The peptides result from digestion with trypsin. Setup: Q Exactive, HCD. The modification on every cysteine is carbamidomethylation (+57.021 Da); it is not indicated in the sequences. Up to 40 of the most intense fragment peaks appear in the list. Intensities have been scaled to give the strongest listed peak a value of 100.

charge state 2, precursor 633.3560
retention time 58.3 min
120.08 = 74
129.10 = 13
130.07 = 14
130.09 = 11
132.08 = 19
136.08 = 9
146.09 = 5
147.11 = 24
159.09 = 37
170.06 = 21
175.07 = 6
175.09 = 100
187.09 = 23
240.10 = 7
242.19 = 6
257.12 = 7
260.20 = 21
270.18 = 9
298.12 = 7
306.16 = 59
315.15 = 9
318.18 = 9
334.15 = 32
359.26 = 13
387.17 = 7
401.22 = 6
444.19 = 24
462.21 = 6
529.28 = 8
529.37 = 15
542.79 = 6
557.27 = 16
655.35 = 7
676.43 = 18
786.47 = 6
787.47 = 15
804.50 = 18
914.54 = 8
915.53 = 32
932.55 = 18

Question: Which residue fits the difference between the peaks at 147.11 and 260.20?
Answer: For a gap of 113.09, the match is leucine or isoleucine (L/I), with residue mass 113.08.

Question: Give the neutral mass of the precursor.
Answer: Using (m/z − 1.00728) × 2, the mass is 1264.697 Da.

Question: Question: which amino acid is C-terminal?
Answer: Lysine, i.e. K.

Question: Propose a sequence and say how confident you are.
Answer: FWQQFGLVLK (confident, 99%)

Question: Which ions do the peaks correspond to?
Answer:
120.08 → imm. F
306.16 → a_2
159.09 → imm. W
334.15 → b_2
915.53 → y_8-NH3
147.11 → y_1
260.20 → y_2
676.43 → y_6
932.55 → y_8
804.50 → y_7
787.47 → y_7-NH3
529.37 → y_5
359.26 → y_3
129.10 → y_1-H2O
130.09 → y_1-NH3
315.15 → internal WQ
270.18 → internal GLV
318.18 → internal FGL
257.12 → internal QQ
462.21 → b_3
242.19 → y_2-H2O